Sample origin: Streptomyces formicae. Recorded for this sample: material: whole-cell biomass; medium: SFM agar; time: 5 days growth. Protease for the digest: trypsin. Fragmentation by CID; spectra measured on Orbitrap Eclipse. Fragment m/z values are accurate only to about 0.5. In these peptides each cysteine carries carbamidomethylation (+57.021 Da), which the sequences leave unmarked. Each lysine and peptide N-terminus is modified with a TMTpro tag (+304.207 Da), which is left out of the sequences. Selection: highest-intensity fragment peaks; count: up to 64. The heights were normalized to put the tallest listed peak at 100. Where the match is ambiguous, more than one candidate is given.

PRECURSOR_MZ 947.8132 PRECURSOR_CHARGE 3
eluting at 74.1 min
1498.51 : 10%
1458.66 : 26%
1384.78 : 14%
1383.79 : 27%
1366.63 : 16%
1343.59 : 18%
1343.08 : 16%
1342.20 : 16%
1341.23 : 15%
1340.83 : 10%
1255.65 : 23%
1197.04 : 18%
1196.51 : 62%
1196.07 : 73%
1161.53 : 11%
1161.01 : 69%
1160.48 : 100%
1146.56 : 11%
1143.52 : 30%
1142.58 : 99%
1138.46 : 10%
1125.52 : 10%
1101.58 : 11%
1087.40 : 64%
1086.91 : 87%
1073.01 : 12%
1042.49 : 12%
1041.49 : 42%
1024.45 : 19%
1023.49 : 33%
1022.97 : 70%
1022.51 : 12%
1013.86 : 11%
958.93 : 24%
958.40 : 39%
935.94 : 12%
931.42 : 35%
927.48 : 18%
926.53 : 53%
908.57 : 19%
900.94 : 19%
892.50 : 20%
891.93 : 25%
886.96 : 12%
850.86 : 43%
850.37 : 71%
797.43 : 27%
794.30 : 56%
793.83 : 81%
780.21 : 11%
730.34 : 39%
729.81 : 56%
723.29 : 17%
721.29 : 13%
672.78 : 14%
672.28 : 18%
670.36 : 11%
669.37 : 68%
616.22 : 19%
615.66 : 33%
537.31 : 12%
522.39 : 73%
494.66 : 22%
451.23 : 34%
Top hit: ECEAHGIELDQLTDEQFAK (confidence 0.99)
PTMs: only the fixed ones; Elemental formula: C110[13C]14H195N27[15N]4O42S; Intensity explained: 64%; Protein match: Argininosuccinate lyase (argH, A0A291Q4E4); Residues: 403-421; Taxon: Streptomyces formicae
Ion assignments:
- 451.23: y1
- 494.66: b6 2+
- 522.39: y2
- 669.37: y3
- 670.36: y3 iso1
- 672.28: b9 2+
- 723.29: b3
- 729.81: b10 2+
- 793.83: b11 2+
- 797.43: y4
- 850.37: b12 2+
- 891.93: b13-H2O 2+
- 900.94: b13 2+
- 908.57: y5-H2O
- 926.53: y5
- 931.42: b5
- 958.40: b14 2+
- 1022.97: b15 2+
- 1041.49: y6
- 1042.49: y6 iso1
- 1086.91: b16 2+
- 1101.58: b7
- 1125.52: y7-NH3
- 1142.58: y7
- 1143.52: y7 iso1
- 1160.48: b17 2+
- 1196.07: b18 2+
- 1255.65: y8
- 1343.59: b9
- 1383.79: y9
- 1384.78: y9 iso1
- 1458.66: b10